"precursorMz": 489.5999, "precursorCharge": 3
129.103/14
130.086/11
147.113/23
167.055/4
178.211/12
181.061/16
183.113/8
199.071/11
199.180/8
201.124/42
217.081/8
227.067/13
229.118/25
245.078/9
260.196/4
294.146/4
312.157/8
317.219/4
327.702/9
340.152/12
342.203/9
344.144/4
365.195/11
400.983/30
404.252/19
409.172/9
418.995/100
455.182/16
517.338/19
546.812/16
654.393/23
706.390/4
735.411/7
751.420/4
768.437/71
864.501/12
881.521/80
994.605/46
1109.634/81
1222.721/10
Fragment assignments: y1+ +K at 147.11 | y2+ +L at 260.20 | y3+ +G at 317.22 | y4+ +S at 404.25 | y5+ +L at 517.34 | y6+ +H at 654.39 | y6++ at 327.70 | y7+ +N at 768.44 | y8+ +L at 881.52 | y9+ +L at 994.61 | y10+ +D at 1109.63 | y11+ +L at 1222.72 | b2+ +ED at 245.08 | y1-H2O+ at 129.10 | y1-NH3+ at 130.09 | y7-NH3+ at 751.42 | y8-NH3+ at 864.50 | y10-NH3++ at 546.81 | b2-H2O+ at 227.07 | b3-H2O+ at 340.15 | b4-H2O+ at 455.18 | a2+ at 217.08 | internal LS-H2O at 183.11 | internal LS at 201.12 | internal DL at 229.12 | internal LDL at 342.20 | internal DLD at 344.14 | internal LNH at 365.20
First choice: EDLDLLNHLSGLK
Estimated probability: 99%
Not ruled out: nothing close
PTMs: none; Elemental formula: C64H107N17O22; Monoisotopic mass: 1465.7777 Da; Matched intensity: 74%; Cleavages seen: 11 of 12; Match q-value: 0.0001; Residues whose order the peaks leave open: E1-D2

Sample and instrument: The study covers Spodoptera frugiperda and Trichoplusia ni. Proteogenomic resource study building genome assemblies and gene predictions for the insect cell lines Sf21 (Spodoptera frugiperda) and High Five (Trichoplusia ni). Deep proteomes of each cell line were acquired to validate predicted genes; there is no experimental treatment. Conditions of this sample: strain: High Five; material: cells; extract: tryptic peptides, high pH reversed-phase prefractionated; method: MaxQuant Andromeda peak list, HCD FTMS. Peptides were produced with trypsin as the protease. Fragments with a clear isotope pattern were recalculated as singly charged ions.